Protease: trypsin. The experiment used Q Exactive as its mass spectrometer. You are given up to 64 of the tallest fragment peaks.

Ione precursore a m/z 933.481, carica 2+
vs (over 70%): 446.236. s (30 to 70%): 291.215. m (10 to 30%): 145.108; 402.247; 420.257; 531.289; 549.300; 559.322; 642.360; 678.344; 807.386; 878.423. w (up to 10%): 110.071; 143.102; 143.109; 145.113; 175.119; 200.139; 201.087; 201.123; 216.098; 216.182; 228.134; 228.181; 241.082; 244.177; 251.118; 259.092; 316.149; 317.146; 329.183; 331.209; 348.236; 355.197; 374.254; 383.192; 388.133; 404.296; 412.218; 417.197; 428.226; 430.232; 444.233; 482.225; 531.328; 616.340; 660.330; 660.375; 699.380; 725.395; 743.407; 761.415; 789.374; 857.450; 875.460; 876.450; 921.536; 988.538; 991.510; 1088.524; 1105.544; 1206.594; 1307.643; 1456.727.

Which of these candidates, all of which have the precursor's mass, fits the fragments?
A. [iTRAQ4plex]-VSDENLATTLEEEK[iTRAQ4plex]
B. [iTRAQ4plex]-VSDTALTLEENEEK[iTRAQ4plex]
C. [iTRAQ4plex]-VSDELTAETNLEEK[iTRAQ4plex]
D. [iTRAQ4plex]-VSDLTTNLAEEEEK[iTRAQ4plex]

Answer D: [iTRAQ4plex]-VSDLTTNLAEEEEK[iTRAQ4plex]. Matches among the b and y ions: 7 for A, 6 for B, 6 for C and 18 for D.

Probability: 99%
What each peak is: {"cleaved tag": 145.108, "internal-NL-CO": 200.139, "internal-AE": 201.087, "internal-TN": 216.098, "a1": 216.182, "internal-NL": 228.134, "internal-EE-H2O": 241.082, "b1": 244.177, "internal-EE": 259.092, "y1": 291.215, "internal-SDL": 316.149, "internal-TTN": 317.146, "internal-TNL": 329.183, "b2": 331.209, "internal-EEE": 388.133, "y2-H2O": 402.247, "internal-SDLT": 417.197, "y2": 420.257, "b3-H2O": 428.226, "internal-LTTN": 430.232, "b3": 446.236, "y3-H2O": 531.289, "a4": 531.328, "y3": 549.300, "b4": 559.322, "b5-H2O": 642.360, "y4-H2O": 660.330, "b5": 660.375, "y4": 678.344, "b6-H2O": 743.407, "b6": 761.415, "y5-H2O": 789.374, "y5": 807.386, "b7-H2O": 857.450, "b7": 875.460, "y6": 878.423, "b8": 988.538, "y7": 991.510, "y8-NH3": 1088.524, "y8": 1105.544, "y9": 1206.594, "y10": 1307.643}